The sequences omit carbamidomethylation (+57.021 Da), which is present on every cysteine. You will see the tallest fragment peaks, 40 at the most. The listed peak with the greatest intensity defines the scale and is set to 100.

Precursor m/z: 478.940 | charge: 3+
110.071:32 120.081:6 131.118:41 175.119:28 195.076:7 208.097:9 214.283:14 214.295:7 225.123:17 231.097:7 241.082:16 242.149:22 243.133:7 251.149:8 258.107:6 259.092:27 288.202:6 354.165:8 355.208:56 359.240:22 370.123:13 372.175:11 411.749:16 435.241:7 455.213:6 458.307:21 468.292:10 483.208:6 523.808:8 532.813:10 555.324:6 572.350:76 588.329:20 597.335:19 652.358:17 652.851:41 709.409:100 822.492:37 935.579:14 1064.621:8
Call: LQQ[Deamidated]ELLHNVALR
Estimated probability: 99%
Other contenders: none
Molecular formula: C63H107N19O19 | Matched intensity: 86% | Cleavages seen: 10 of 11 | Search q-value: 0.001 | Measured neutral mass: 1433.798 Da | Order not shown by the fragments: L1-Q2
Explained peaks:
| m/z | ion |
|---|---|
| 175.12 | y1 |
| 288.20 | y2 |
| 359.24 | y3 |
| 458.31 | y4 |
| 572.35 | y5 |
| 709.41 | y6 |
| 355.21 | y6²⁺ |
| 822.49 | y7 |
| 411.75 | y7²⁺ |
| 935.58 | y8 |
| 468.29 | y8²⁺ |
| 1064.62 | y9 |
| 532.81 | y9²⁺ |
| 597.34 | y10²⁺ |
| 242.15 | b2 |
| 555.32 | y5-NH3 |
| 523.81 | y9-H2O²⁺ |
| 588.33 | y10-H2O²⁺ |
| 652.36 | y11-H2O²⁺ |
| 652.85 | y11-NH3²⁺ |
| 225.12 | b2-NH3 |
| 354.17 | b3-NH3 |
| 483.21 | b4-NH3 |
| 231.10 | internal Q[Deamidated]E-CO |
| 241.08 | internal Q[Deamidated]E-H2O |
| 243.13 | internal EL |
| 251.15 | internal LH |
| 258.11 | internal QQ[Deamidated] |
| 259.09 | internal Q[Deamidated]E |
| 372.18 | internal Q[Deamidated]EL |
| 110.07 | Imm-H |

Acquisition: The sample: organism: microbial mat metagenome (Epsilon- and Gammaproteobacteria); material: filamentous microbial biofilm; setting: shallow-water marine gas vent, about 3 m depth; extract: total protein, Laemmli buffer and urea, in-gel trypsin digest; method: label-free nanoLC-MS/MS, C18, Q Exactive HF, data-dependent acquisition. Peptides were produced with trypsin as the protease.